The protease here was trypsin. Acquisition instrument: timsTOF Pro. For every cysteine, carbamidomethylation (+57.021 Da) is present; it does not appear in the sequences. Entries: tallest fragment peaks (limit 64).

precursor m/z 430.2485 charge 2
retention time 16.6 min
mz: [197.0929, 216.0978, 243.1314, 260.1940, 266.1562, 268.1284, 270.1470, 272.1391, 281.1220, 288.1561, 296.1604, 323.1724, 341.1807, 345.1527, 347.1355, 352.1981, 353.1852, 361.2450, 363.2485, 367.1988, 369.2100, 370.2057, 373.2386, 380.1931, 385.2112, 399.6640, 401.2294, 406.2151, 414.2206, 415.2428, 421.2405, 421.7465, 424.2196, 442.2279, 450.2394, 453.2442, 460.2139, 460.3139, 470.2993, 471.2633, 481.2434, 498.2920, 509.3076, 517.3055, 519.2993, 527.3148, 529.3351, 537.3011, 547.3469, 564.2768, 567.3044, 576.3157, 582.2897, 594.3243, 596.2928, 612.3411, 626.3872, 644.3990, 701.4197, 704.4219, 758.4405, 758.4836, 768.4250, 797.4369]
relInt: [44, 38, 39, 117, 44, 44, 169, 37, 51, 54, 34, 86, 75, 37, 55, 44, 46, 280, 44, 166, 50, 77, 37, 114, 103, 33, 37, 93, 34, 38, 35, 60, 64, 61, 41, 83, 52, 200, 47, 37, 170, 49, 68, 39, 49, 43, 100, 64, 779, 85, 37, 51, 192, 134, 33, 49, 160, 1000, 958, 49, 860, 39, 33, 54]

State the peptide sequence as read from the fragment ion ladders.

Taking the precursor at m/z 430.2485 with its charge of 2+, we get a neutral mass of 858.482 Da.

y series, read from the C-terminus, starting from water plus a proton (19.018):
y2 260.1940: +241.1762 = possibly K + L/I
y3 361.2450: +101.0510 = T
y4 460.3139: +99.0689 = V
y5 547.3469: +87.0330 = S
y6 644.3990: +97.0521 = P
y7 701.4197: +57.0207 = G
y8 758.4405: +57.0208 = G
From the last y ion to the whole peptide (MH+): 101.05 = T

Putting the steps together: TGGPSVT(241.1762 Da). This is not a full sequence.

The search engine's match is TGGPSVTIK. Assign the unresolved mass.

241.1762 Da is IK, whose residues add up to 241.179.
Peptide mass: 858.481 Da (calculated).

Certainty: 0.99
Marked peaks: b3+ = 216.0978; y2+ = 260.1940; internal SVT-H2O = 270.1470; internal SVT = 288.1561; internal GPSV = 341.1807; y3+ = 361.2450; internal PSVT = 385.2112; prec-H2O++ = 421.2405; y4+ = 460.3139; b6-H2O+ = 481.2434; internal PSVTI = 498.2920; y5-H2O+ = 529.3351; y5+ = 547.3469; b7-H2O+ = 582.2897; y6-H2O+ = 626.3872; y6+ = 644.3990; y7+ = 701.4197; y8+ = 758.4405